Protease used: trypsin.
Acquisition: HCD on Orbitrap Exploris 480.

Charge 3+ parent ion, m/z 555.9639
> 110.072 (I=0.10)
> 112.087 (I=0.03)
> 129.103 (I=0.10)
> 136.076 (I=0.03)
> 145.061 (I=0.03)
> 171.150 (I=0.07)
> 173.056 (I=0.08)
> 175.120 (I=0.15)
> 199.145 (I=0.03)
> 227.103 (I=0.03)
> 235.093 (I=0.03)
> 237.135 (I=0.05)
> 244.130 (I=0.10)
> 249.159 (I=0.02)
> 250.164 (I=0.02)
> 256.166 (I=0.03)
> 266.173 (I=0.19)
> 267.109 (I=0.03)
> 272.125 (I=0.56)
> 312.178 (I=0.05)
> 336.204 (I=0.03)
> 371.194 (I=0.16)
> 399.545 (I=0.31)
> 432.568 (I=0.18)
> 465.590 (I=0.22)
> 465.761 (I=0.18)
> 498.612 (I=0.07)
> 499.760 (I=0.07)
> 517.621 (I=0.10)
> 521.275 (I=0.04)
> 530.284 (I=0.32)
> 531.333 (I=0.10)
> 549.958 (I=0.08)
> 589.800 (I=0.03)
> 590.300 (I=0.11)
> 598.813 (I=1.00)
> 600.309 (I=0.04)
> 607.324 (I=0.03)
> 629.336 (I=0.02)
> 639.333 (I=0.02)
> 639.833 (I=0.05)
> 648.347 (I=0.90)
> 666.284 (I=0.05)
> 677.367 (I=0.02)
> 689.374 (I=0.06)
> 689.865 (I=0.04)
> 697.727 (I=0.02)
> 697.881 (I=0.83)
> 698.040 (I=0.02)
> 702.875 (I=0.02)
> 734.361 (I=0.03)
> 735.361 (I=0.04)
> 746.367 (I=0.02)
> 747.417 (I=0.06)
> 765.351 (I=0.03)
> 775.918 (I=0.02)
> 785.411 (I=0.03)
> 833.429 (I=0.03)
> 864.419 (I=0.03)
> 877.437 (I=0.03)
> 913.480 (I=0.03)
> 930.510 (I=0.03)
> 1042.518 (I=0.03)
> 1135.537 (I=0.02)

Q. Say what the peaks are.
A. 598.813 (y10++); 648.347 (y11++); 697.881 (y12++); 272.125 (b3+); 530.284 (y9++); 465.590 (y12+++); 266.173 (y4++); 465.761 (y8++); 371.194 (b4+); 175.120 (y1+); 590.300 (y10-NH3++); 110.072 (imm H); 244.130 (a3+); 517.621 (y14+++); 549.958 (parent-H2O+++); 173.056 (b2+); 171.150 (internal VV-CO); 498.612 (y13+++); 689.374 (y12-NH3++); 747.417 (y13++); 639.833 (y11-NH3++); 237.135 (internal VH); 521.275 (y9-H2O++); 199.145 (internal VV); 267.109 (internal HE); 256.166 (internal GVV); 913.480 (y8-NH3+); 112.087 (imm R-NH3); 607.324 (b6+); 336.204 (internal VVH); 145.061 (a2+); 930.510 (y8+); 1135.537 (b11+); 629.336 (y5-NH3+)

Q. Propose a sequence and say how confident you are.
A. DGVVVHEGNIDSLRR
Chance of being right: 0.99